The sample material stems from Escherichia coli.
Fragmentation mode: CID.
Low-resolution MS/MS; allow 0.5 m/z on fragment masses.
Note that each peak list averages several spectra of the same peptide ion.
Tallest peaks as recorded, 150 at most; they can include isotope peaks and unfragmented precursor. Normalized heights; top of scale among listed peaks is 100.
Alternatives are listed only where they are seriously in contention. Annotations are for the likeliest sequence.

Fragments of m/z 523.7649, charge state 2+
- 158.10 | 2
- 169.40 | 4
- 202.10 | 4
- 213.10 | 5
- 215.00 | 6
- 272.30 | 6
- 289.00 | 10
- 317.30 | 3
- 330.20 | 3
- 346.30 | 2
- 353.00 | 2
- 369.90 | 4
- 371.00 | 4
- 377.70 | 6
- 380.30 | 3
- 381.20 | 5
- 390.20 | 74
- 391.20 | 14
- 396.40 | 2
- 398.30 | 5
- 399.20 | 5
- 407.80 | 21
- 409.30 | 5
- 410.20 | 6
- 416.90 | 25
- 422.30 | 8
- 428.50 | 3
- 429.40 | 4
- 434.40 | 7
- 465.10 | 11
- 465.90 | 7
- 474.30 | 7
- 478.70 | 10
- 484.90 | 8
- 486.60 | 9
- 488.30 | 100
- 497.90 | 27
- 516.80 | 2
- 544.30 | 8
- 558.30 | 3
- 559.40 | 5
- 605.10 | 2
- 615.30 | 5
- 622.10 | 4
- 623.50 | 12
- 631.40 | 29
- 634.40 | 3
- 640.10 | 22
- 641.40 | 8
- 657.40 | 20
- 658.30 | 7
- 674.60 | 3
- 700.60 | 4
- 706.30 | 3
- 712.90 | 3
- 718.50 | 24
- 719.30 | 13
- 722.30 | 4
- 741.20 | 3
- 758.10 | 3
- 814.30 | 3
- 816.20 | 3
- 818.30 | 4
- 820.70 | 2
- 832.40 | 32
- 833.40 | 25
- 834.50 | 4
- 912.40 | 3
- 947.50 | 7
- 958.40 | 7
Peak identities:
y2	289.00
y3	390.20
y5	631.40
y6	718.50
y7	832.40
y7++	416.90
y8	947.50
b2	215.00
b5	544.30
b6	657.40
y1-NH3	158.10
y7-H2O++	407.80
b4-H2O	398.30
y3 iso1	391.20
b6 iso1	658.30
Best candidate: VDNSQITNR
How sure: 99%
Molecular formula: C41H71N15O17; Share of listed intensity explained: 40%; Bond coverage: 7 of 8; Order not fixed by the main ion series: N8-R9